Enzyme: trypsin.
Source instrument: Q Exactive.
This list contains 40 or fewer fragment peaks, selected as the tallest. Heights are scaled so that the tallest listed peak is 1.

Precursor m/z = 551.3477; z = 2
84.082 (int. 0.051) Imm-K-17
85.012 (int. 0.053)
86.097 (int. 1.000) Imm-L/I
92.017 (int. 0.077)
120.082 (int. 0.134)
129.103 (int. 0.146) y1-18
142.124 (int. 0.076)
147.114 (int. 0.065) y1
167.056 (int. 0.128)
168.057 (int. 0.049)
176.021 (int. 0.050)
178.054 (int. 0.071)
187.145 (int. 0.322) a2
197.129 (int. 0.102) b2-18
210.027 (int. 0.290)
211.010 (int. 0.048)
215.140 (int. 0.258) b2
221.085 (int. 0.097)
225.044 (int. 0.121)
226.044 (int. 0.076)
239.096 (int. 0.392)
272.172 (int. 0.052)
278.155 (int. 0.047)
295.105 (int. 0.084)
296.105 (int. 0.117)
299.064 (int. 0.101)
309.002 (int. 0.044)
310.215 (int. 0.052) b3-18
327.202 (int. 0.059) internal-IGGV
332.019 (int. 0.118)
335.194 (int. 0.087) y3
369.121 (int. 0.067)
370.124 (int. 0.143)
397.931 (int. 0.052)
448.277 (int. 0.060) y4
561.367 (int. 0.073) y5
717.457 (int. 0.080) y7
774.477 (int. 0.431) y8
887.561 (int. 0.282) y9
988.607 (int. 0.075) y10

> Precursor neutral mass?
The value is 1100.681 Da, the product of (m/z − 1.00728) and 2.

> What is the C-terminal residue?
Lysine, written K.

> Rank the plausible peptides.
{"LTIGGVILTSK": 0.99}

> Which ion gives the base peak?
The peak at m/z 86.097 comes from Imm-L/I, that is, the immonium ion of leucine or isoleucine.